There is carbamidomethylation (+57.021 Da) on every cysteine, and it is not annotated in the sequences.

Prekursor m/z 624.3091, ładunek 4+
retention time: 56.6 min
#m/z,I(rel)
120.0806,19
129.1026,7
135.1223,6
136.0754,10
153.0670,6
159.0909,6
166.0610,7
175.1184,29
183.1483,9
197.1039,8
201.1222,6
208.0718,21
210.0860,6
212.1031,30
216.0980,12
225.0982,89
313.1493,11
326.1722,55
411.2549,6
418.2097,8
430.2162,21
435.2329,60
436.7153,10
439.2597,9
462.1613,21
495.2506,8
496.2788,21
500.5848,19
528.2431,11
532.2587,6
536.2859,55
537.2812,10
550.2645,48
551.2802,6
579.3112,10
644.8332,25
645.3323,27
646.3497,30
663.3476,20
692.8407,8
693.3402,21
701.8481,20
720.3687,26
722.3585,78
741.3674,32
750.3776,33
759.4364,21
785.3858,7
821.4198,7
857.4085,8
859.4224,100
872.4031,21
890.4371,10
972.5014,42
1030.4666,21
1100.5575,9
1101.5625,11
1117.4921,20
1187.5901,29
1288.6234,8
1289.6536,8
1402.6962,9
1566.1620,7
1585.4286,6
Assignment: SHPLDLGTSSPNTSQIHWTPYR
Chance of being right: 99%
Molecular formula: C110H164N32O35
Calculated mass: 2493.2037 Da
Precursor mass error: +1.4 ppm
Share of listed intensity explained: 77%
Protein match: Vinexin (SORBS3, O60504)
Protein positions: 597-618
Neutral mass: 2493.207 Da
Order not shown by the fragments: S1-H2, P3-L4, T19-Y21
Assigned peaks:
imm(Y)	136.0754
imm(W)	159.0909
y1	175.1184
a2	197.1039
int. PN	212.1031
int. NT	216.0980
b2	225.0982
int. PNT	313.1493
int. PLD	326.1722
y3-NH3	418.2097
y6++	430.2162
b4	435.2329
int. PLDLG	496.2788
y12+++	500.5848
int. PNTSQ	528.2431
b5-H2O	532.2587
y4	536.2859
b5	550.2645
y10++	644.8332
b6-H2O	645.3323
b6	663.3476
y11-H2O++	692.8407
y11-NH3++	693.3402
y11++	701.8481
b7	720.3687
y5	722.3585
y12-H2O++	741.3674
y12++	750.3776
y13-NH3++	785.3858
b8	821.4198
y6	859.4224
b9-H2O	890.4371
y7	972.5014
y8	1100.5575
y8 iso1	1101.5625
y9	1187.5901
y10	1288.6234
y11	1402.6962

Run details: Species: Homo sapiens. Sample details: strain: HCA2-hTert; material: primary fibroblasts; genotype: wild type; treatment: heavy SILAC labeling (13C6 Arg, 13C6 Lys); time: 2 days of labeling; medium: SILAC MEM with 15% dialyzed FBS; setting: confluent quiescent culture. Fragmentation = HCD.